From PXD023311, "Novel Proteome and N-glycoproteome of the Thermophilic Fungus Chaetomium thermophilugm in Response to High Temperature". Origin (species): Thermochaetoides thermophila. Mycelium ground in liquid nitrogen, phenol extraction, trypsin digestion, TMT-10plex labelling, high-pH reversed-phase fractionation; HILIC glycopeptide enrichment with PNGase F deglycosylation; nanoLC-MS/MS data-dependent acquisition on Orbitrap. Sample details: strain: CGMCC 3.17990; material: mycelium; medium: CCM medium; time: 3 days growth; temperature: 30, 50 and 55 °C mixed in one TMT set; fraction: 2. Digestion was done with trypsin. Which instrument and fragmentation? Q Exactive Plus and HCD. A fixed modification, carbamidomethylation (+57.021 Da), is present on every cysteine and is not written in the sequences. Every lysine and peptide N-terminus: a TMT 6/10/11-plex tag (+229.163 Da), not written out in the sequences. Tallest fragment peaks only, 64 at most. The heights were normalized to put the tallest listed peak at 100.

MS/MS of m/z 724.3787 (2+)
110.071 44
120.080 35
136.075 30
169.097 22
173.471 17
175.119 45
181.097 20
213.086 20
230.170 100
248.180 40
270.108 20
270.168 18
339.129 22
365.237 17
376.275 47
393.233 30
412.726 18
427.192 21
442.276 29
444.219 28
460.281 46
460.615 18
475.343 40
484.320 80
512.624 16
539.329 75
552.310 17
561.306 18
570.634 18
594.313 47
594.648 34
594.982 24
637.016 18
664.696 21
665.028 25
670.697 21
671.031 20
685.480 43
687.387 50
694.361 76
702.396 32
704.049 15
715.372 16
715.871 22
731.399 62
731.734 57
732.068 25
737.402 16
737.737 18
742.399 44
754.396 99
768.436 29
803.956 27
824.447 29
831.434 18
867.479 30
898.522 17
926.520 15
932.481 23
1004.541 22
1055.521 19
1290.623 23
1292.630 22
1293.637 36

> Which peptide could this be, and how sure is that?
YVFDIHPGDR
Posterior probability: 0.99
Alternative assignments: none

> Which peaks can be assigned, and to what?
H immonium 110.071
F immonium 120.080
Y immonium 136.075
y1+ 175.119
intact tag 230.170
int PGD 270.108
a1+ 365.237
b1+ 393.233
y4-NH3+ 427.192
y4+ 444.219
y6+ 694.361
parent-H2O++ 715.372
parent-NH3++ 715.871
b4+ 754.396
b5+ 867.479
b6+ 1004.541
y9+ 1055.521